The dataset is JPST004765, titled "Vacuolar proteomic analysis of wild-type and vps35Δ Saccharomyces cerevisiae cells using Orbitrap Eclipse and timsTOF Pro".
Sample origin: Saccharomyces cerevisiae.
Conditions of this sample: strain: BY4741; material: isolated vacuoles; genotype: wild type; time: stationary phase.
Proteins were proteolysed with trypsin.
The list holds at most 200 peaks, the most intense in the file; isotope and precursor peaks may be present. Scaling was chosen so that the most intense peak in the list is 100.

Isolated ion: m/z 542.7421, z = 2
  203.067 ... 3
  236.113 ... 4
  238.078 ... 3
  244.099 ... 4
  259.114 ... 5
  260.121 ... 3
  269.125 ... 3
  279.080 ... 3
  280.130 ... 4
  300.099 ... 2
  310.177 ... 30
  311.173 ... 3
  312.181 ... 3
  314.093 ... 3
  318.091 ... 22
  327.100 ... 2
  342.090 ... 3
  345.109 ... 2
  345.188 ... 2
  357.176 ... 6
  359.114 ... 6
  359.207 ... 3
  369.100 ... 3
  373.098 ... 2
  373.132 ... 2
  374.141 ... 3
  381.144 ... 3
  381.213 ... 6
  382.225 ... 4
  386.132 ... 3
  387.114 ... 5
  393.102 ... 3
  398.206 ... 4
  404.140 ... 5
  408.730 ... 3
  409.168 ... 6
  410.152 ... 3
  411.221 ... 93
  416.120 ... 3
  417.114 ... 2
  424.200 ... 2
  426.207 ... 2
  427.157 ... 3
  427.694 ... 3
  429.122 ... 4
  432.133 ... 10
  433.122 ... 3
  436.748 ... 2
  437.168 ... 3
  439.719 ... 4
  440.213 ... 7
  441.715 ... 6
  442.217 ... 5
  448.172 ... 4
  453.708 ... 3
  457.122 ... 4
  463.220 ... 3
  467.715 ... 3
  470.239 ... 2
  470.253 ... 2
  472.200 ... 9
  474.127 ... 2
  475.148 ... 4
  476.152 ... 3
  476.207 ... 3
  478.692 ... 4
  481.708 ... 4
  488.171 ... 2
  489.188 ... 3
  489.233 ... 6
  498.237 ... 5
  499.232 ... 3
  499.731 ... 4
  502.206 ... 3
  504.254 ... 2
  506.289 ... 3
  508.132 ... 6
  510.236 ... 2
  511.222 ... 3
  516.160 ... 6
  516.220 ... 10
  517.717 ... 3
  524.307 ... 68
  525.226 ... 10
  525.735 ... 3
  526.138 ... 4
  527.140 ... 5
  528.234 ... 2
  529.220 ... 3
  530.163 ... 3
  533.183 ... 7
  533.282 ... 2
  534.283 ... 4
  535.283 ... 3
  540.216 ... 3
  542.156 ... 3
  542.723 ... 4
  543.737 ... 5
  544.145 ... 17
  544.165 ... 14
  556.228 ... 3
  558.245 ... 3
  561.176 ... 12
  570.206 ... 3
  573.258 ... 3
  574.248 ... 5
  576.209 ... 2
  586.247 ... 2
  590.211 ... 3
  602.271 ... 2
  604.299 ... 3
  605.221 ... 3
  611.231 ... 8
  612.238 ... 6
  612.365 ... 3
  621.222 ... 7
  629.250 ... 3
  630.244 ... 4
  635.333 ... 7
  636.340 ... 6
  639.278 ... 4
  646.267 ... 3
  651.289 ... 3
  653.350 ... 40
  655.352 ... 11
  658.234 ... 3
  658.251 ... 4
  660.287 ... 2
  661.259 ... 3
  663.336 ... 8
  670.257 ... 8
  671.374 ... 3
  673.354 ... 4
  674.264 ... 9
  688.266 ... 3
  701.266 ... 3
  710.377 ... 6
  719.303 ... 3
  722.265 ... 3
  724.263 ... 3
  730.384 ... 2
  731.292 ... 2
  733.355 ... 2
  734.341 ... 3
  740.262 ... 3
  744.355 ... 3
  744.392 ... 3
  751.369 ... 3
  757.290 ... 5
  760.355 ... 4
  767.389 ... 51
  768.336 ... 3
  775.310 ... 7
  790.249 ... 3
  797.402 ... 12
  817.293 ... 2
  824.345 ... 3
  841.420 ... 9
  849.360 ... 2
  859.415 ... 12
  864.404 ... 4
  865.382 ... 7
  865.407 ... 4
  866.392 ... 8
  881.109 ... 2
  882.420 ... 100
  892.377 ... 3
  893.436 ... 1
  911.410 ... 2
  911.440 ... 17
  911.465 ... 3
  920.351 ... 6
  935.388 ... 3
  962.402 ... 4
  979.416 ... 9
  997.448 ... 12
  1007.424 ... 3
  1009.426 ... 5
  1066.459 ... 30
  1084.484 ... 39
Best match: SDDNELTYK
Probability: 99%
Calculated mass: 1083.4720 Da; Precursor error: -2.2 ppm; Intensity explained: 47%; Bond coverage: 7 of 8; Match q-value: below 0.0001; Stretches of unproven order: Y8-K9
Ions assigned: 203.067 is b(2), 310.177 is y(2), 318.091 is b(3), 357.176 is internal NEL, 404.140 is a(4), 411.221 is y(3), 432.133 is b(4), 441.715 is y(7)++, 442.217 is y(7)++ isotope, 499.232 is y(8)++, 499.731 is y(8)++ isotope, 506.289 is y(4)-H2O, 524.307 is y(4), 533.183 is a(5), 561.176 is b(5), 635.333 is y(5)-H2O, 646.267 is a(6), 653.350 is y(5), 674.264 is b(6), 757.290 is b(7)-H2O, 767.389 is y(6), 775.310 is b(7), 864.404 is y(7)-H2O, 865.382 is y(7)-NH3, 882.420 is y(7), 920.351 is b(8)-H2O, 997.448 is y(8), 1084.484 is precursor